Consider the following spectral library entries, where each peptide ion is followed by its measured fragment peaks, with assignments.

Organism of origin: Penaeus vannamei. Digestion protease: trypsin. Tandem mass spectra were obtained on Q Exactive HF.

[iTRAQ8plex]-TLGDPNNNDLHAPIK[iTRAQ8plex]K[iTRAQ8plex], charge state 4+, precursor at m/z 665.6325
110.072	801	imm. H
139.087	114	?
141.093	327	?
145.099	100	?
147.110	359	?
149.116	108	?
159.104	193	?
163.112	86	?
175.119	127	?
201.182	191	?
203.183	678	?
205.190	149	?
209.103	214	?
212.103	103	?
219.193	216	?
221.194	585	?
223.201	161	?
251.148	131	?
305.207	260	?
307.186	106	?
323.219	235	?
362.228	100	?
386.214	85	?
388.239	111	?
392.236	187	?
392.737	252	?
406.255	199	b1
434.250	89	?
434.617	97	y6+++
449.278	106	?
451.313	415	y1
475.313	85	?
513.309	254	?
519.341	115	b2
546.876	103	?
547.376	999	y4++
554.828	139	?
555.219	119	?
576.364	94	b3
582.895	505	y5++
583.404	242	?
592.344	109	?
600.858	114	?
645.385	89	?
646.403	156	?
647.404	551	?
651.432	257	y6++
651.715	103	?
656.374	263	?
657.044	235	y12+++
657.384	321	y12+++ iso1
661.377	161	precursor-NH3++++
661.630	155	precursor-NH3++++ iso1
691.387	917	b4
707.965	89	y7++
748.374	104	b11++
748.873	118	b11++ iso1
783.469	95	?
784.477	137	?
789.546	157	?
902.491	89	b6
1093.749	110	y4
1245.596	134	b9
1358.683	113	b10
Confidence: almost certain, 99%